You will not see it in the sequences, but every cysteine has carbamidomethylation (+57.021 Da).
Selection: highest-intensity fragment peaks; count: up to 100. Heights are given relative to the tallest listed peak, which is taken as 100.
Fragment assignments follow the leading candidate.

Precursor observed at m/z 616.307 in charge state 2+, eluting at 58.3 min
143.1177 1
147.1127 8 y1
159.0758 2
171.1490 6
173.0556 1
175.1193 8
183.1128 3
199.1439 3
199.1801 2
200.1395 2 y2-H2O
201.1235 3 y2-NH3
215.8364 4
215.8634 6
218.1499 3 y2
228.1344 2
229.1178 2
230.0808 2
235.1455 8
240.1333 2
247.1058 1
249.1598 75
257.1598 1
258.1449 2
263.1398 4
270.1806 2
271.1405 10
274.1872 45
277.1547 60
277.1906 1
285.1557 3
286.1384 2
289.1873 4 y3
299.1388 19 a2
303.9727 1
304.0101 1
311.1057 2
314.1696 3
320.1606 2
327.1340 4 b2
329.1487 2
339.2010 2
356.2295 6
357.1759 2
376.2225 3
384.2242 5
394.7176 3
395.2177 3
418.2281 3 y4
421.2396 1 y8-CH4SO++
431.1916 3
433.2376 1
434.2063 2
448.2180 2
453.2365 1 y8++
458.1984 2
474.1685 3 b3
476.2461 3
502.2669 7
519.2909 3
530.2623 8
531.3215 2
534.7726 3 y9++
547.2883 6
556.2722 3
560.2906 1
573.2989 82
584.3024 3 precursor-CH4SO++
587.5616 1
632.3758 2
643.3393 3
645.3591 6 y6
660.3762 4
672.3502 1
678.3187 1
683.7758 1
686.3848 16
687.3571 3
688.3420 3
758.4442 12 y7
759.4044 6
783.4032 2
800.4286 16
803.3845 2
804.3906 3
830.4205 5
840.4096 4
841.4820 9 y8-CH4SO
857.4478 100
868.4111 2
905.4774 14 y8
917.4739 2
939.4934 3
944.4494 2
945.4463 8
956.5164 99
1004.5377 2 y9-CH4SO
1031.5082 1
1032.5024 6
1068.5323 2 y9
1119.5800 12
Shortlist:
- YYM(+15.99)LNIEAAK (confidence 90%)
Modified residues: oxidation on M3
Molecular formula: C56H86N12O17S
Calculated mass: 1230.5955 Da
Cleavages seen: 8 of 9
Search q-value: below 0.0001
Taxon: Bos taurus
Observed mass: 1230.599 Da
Residues whose order the peaks leave open: N5-I6
Likely co-fragmented peptide: IYVGNLPSDVR/2 at m/z 616.84, with y1 175.1193, y2 274.1872, b2 277.1547, b3 376.2225, y4 476.2461, b5 547.2883, y5 573.2989, b6 660.3762, y6 686.3848, y7 800.4286, y8 857.4478, y9 956.5164, y10 1119.5800

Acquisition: Origin (species): Bos taurus. Sample conditions: material: testes parenchyma. The protease used was trypsin. Instrument = Q Exactive; fragmentation = HCD.